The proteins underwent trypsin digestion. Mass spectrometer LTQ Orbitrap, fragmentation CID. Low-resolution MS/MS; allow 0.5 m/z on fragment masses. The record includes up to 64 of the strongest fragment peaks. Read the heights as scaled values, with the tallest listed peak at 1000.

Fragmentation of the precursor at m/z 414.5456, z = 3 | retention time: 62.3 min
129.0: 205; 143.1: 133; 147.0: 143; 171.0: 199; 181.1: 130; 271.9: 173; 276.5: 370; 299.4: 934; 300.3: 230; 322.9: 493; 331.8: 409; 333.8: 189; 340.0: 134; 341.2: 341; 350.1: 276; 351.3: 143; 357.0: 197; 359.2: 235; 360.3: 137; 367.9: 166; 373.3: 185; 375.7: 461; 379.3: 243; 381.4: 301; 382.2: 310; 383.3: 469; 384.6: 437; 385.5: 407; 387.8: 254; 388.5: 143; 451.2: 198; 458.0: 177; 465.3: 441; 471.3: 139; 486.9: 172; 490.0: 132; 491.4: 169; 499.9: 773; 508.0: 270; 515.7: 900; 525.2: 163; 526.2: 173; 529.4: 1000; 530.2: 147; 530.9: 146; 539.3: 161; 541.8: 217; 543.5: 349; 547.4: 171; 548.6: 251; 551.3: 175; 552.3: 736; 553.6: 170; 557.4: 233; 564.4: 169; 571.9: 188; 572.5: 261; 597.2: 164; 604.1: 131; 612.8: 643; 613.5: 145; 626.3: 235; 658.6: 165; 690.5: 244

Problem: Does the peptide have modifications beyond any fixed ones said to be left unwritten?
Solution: Yes - oxidation on M10.

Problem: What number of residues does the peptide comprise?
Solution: Residue count: 11.

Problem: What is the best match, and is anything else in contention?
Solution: KVLDSFSNGM[Oxidation]K
Estimated confidence: confident
Close rivals: none found

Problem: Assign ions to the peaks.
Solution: 147.0 y1, 451.2 y8(2+), 465.3 y4, 508.0 y9(2+), 543.5 b5, 552.3 y5, 557.4 y10(2+), 690.5 b6

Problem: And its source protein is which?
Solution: Hemoglobin subunit beta (HBB, P02070), residues 65 to 75.

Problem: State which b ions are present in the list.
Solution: b5 and b6.